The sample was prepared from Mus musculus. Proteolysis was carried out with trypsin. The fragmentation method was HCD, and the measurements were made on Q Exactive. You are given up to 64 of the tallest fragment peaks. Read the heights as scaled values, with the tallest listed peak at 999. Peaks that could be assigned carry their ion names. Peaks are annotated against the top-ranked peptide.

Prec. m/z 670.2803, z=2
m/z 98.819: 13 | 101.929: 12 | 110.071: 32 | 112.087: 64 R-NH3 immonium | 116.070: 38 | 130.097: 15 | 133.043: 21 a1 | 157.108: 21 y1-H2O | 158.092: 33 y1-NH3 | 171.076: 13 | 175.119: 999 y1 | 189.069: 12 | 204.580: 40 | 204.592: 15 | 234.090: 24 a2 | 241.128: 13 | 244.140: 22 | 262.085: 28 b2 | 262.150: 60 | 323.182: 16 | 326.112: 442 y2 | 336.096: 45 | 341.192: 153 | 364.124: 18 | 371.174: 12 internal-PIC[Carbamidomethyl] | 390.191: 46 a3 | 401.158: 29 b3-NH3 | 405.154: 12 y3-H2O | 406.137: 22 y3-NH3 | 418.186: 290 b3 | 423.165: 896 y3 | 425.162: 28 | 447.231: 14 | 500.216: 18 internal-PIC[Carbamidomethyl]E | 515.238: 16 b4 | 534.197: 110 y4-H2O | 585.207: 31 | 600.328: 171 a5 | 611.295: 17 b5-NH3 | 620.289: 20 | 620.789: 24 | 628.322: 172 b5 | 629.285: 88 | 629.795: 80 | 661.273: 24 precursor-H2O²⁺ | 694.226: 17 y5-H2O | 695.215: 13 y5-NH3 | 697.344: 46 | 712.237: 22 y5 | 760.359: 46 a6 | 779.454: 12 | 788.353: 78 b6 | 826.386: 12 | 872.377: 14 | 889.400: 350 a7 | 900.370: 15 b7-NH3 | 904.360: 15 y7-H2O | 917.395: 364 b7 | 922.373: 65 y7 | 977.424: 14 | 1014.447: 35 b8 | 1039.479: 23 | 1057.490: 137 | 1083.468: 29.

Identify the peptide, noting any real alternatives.
C[Carbamidomethyl]TRPIC[Carbamidomethyl]EPC[Trioxidation]R, probability 0.90

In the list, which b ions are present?
b2, b3, b4, b5, b6, b7 and b8.

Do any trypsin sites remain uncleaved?
No, none.